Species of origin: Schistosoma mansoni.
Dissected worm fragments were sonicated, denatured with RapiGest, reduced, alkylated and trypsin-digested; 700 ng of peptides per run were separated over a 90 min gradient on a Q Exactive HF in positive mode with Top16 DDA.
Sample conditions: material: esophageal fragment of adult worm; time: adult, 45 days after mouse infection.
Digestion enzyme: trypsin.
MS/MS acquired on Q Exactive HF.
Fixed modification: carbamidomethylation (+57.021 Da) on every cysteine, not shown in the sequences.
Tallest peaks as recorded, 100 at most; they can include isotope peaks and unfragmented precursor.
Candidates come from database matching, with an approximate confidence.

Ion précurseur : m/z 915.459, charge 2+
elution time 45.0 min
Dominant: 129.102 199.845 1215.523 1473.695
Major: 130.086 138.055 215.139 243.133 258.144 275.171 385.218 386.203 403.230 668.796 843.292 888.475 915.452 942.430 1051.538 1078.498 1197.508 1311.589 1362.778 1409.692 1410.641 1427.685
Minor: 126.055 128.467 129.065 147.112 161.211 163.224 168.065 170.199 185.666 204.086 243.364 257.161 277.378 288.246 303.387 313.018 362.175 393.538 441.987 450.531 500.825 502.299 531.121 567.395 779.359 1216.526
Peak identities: 129.10 = y1-18; 130.09 = y1-17; 147.11 = y1; 215.14 = a2; 243.13 = b2; 257.16 = y2-18; 258.14 = y2-17; 275.17 = y2; 385.22 = y3-18; 386.20 = y3-17; 403.23 = y3; 502.30 = y4; 779.36 = b7; 888.48 = y8; 915.45 = precursor^2; 942.43 = b8; 1051.54 = y9; 1197.51 = b11-18; 1215.52 = b11; 1216.53 = b11 isotope; 1311.59 = b12-17; 1410.64 = b13-17; 1427.69 = b13
Best hit: ELLDNGHYASDIVQQK
Chance of being right: 90%
Modified residues: none
Matched intensity: 59%
Backbone bonds with an ion: 8 of 15
Protein match: Spectrin alpha chain (A0A5K4F8H0)
Residues: 1351-1366
Organism: Schistosoma mansoni
Order taken from the database: E1-L2, L3-H7, A9-D11